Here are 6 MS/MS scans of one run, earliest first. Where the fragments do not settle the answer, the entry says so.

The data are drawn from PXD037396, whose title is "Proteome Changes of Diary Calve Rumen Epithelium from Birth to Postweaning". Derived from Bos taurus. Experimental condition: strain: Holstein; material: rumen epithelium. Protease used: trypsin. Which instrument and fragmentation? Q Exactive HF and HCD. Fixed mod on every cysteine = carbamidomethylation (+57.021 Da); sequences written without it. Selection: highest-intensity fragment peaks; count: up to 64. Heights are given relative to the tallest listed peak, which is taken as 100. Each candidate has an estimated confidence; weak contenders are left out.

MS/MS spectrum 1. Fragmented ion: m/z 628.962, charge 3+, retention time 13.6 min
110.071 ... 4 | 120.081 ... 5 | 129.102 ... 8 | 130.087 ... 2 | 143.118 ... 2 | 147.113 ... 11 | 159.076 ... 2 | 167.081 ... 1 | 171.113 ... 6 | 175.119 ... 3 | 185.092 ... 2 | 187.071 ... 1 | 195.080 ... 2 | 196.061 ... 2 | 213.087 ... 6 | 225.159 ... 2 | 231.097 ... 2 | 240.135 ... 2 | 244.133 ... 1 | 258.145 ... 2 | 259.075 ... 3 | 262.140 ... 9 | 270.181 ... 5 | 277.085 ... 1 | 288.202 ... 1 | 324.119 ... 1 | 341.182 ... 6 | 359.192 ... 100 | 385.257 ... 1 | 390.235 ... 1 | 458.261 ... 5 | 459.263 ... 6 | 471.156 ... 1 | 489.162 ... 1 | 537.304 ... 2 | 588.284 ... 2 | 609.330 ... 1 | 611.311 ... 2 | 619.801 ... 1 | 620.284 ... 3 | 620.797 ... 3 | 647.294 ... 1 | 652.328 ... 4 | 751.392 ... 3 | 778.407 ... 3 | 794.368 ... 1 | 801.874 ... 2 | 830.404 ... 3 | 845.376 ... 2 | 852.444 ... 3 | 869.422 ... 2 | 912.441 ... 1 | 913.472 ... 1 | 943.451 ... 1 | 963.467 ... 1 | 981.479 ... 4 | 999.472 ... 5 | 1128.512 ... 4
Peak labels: {"147.113": "y(1)", "647.294": "y(6)", "794.368": "y(7)", "129.102": "y(1)-H2O", "130.087": "y(1)-NH3", "258.145": "y(2)-H2O", "620.797": "y(12)-H2O(2+)", "110.071": "H immonium", "120.081": "F immonium"}
First choice: FGQGVHHAAGQFGNEAEK picked at isotope +1
Match probability: 0.55
Measured neutral mass: 1883.864 Da (M+1 peak)

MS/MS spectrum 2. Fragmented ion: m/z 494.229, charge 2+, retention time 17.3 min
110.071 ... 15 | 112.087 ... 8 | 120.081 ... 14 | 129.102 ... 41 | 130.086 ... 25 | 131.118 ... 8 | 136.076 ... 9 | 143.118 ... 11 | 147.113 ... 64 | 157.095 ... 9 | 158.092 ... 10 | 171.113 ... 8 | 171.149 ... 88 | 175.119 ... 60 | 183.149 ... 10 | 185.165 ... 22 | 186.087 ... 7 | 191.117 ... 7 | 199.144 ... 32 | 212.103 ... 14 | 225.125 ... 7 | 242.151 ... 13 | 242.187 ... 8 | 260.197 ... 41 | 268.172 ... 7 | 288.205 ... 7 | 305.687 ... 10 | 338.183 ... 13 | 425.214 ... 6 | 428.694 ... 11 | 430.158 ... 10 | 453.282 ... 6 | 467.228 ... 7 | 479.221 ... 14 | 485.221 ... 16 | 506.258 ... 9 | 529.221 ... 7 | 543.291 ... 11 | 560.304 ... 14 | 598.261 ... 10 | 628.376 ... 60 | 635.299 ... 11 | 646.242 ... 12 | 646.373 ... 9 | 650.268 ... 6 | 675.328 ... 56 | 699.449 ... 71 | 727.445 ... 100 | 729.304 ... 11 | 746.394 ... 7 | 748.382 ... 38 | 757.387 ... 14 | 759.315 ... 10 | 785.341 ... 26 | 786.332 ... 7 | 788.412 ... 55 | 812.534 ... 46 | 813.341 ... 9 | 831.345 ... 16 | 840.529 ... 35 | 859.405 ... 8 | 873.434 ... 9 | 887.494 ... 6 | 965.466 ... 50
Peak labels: {"175.119": "y(1)", "338.183": "y(2)", "425.214": "y(3)", "212.103": "b(3)", "813.341": "b(8)", "158.092": "y(1)-NH3", "646.242": "y(5)-NH3", "428.694": "y(7)-NH3(2+)", "785.341": "a(8)", "485.221": "precursor-H2O(2+)", "112.087": "R-NH3 immonium", "136.076": "Y immonium"}
First choice: GGPLSESYR with a sodium ion in place of a proton (+21.982 Da) (unlocalised)
Match probability: 0.40
Measured neutral mass: 986.443 Da

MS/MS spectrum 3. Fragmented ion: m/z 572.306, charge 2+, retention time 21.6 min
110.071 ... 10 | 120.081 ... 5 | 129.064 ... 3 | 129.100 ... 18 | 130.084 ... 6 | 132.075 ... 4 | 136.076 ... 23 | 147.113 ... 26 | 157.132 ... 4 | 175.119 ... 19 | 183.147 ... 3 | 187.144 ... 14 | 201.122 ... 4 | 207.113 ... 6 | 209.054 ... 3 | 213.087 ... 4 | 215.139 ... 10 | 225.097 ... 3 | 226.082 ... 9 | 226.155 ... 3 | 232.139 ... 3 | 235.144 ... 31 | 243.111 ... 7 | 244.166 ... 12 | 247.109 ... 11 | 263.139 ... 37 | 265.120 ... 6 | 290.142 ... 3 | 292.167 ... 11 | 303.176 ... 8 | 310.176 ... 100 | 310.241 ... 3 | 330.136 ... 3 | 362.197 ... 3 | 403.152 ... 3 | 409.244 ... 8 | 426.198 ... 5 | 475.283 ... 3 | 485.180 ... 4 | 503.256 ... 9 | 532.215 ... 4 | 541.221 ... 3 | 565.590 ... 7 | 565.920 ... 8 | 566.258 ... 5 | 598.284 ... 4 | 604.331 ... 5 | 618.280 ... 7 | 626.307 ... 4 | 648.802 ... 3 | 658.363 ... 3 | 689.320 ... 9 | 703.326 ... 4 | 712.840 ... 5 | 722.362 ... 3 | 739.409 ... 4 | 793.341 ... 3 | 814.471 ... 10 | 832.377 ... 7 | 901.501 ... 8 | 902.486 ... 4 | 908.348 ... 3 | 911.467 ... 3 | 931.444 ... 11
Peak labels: {"147.113": "y(1)", "362.197": "y(3)", "475.283": "y(4)", "604.331": "y(5)", "814.471": "y(7)", "901.501": "y(8)", "243.111": "b(2)", "330.136": "b(3)", "130.084": "y(1)-NH3", "225.097": "b(2)-H2O", "226.082": "b(2)-NH3"}
First choice: NQSPIELNTK
Match probability: 0.80
Measured neutral mass: 1142.597 Da

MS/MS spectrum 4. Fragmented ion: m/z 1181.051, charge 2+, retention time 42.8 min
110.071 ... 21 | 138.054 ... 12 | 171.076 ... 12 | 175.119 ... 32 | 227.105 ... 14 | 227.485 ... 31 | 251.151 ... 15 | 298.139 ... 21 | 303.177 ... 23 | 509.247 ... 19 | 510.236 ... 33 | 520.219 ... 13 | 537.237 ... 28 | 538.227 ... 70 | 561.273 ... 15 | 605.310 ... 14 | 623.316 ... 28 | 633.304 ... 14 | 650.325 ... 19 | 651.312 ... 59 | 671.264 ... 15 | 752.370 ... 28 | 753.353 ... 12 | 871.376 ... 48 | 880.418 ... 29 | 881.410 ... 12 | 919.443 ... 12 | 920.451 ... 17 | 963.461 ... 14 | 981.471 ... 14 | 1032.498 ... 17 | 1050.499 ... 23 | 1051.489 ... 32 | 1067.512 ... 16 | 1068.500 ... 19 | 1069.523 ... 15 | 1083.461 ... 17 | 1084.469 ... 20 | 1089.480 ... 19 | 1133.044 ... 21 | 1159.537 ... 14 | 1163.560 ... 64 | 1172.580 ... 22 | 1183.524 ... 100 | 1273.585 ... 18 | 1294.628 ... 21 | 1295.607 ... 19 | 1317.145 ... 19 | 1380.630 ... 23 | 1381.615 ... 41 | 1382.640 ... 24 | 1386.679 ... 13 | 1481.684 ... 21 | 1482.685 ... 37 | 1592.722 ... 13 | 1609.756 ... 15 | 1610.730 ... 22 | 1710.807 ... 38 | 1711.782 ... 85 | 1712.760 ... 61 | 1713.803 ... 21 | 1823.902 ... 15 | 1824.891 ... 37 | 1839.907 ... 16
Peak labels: {"175.119": "y(1)", "871.376": "y(6)", "1083.461": "y(8)", "1380.630": "y(11)", "1481.684": "y(12)", "1609.756": "y(13)", "1710.807": "y(14)", "1823.902": "y(15)", "538.227": "b(5)", "651.312": "b(6)", "752.370": "b(7)", "880.418": "b(8)", "981.471": "b(9)", "1068.500": "b(10)", "1592.722": "y(13)-NH3", "520.219": "b(5)-H2O", "633.304": "b(6)-H2O", "963.461": "b(9)-H2O", "1050.499": "b(10)-H2O", "1051.489": "b(10)-NH3", "1163.560": "b(11)-H2O", "510.236": "a(5)", "623.316": "a(6)", "110.071": "H immonium", "1084.469": "y(8) M+1", "1482.685": "y(12) M+1"}
First choice: LDGN(+0.98)HITQTSLPPDMYECLR
Match probability: 0.85
Formula: C100H157N27O35S2
Theoretical neutral mass: 2360.0777 Da
Share of listed intensity explained: 45%
Cleavages seen: 9 of 19
Measured neutral mass: 2360.087 Da

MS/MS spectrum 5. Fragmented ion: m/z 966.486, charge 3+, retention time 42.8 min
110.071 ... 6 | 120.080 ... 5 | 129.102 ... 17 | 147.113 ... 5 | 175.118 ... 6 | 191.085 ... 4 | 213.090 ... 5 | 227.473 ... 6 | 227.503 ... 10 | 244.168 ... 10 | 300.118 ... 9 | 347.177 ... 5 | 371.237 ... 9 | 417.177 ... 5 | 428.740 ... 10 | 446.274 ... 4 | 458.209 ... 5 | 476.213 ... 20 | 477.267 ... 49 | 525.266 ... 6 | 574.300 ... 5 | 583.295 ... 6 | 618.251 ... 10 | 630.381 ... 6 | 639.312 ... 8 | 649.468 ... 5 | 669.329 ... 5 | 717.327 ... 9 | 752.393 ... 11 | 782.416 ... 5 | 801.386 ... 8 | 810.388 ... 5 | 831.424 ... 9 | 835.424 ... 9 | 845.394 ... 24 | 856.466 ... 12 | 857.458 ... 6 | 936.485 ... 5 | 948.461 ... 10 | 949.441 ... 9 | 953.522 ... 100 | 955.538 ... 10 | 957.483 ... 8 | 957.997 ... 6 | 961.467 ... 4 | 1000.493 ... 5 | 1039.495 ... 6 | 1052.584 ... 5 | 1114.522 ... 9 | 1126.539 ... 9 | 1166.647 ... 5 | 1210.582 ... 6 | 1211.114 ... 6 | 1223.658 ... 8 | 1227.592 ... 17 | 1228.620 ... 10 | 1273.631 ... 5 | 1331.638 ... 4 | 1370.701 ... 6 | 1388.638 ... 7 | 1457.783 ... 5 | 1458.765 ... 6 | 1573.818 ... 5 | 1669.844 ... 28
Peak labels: {"175.118": "y(1)", "371.237": "y(3)", "630.381": "y(5)", "856.466": "y(7)", "428.740": "y(7)(2+)", "953.522": "y(8)", "477.267": "y(8)(2+)", "1052.584": "y(9)", "1166.647": "y(10)", "1223.658": "y(11)", "1370.701": "y(12)", "1457.783": "y(13)", "1669.844": "y(15)", "835.424": "y(15)(2+)", "1211.114": "y(22)(2+)", "347.177": "b(3)", "476.213": "b(4)", "801.386": "b(7)", "1000.493": "b(9)", "1114.522": "b(10)", "1227.592": "b(11)", "936.485": "y(8)-NH3", "458.209": "b(4)-H2O", "669.329": "b(6)-NH3", "1210.582": "b(11)-NH3", "191.085": "a(2)", "300.118": "int PDS", "525.266": "int PLDAQ", "583.295": "int PPEMK", "618.251": "int PDSFGN", "639.312": "int PLDAQN", "120.080": "F immonium"}
First choice: SMKEPLDAQNIPDSFGNVPPEMKPVR picked at isotope +1
Match probability: 0.99
Formula: C126H202N34O40S2
Theoretical neutral mass: 2895.4259 Da
Share of listed intensity explained: 62%
Cleavages seen: 16 of 25
Measured neutral mass: 2896.436 Da (M+1 peak)

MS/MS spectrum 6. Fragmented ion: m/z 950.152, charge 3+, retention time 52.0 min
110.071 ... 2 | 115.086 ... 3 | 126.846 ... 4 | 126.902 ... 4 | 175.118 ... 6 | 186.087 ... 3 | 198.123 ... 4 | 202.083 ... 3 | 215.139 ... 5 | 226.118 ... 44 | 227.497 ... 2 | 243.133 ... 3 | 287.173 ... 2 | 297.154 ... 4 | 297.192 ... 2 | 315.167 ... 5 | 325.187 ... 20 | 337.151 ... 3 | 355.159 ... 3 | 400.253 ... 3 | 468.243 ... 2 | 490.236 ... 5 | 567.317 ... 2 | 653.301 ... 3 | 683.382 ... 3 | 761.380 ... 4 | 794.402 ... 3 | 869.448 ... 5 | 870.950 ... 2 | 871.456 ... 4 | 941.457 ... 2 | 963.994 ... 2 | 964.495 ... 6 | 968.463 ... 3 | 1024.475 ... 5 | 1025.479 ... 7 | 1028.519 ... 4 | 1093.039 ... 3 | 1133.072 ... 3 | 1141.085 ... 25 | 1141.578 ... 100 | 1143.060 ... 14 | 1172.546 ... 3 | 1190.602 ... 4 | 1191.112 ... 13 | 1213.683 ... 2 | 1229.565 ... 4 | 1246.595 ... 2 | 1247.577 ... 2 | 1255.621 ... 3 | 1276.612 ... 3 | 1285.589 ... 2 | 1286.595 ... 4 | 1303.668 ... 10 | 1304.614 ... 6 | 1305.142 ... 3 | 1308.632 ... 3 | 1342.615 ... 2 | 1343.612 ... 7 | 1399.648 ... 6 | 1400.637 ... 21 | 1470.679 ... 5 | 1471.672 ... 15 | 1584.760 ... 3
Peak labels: {"175.118": "y(1)", "683.382": "y(7)", "871.456": "y(16)(2+)", "964.495": "y(17)(2+)", "1028.519": "y(18)(2+)", "1093.039": "y(19)(2+)", "1141.578": "y(20)(2+)", "1191.112": "y(21)(2+)", "1303.668": "y(23)(2+)", "869.448": "y(23)(3+)", "243.133": "b(2)", "468.243": "b(4)", "567.317": "b(5)", "1133.072": "y(20)-NH3(2+)", "1246.595": "y(22)-NH3(2+)", "215.139": "a(2)", "325.187": "int PQV"}
First choice: LEPQVPEQWAEMELTVQ(+0.98)RPGPVSAR
Match probability: 0.45
Not ruled out: LEPQVPEQ(+0.98)WAEMELTVQRPGPVSAR (confidence 0.35)
Positional isomers that this scan does not fully resolve.
Measured neutral mass: 2847.434 Da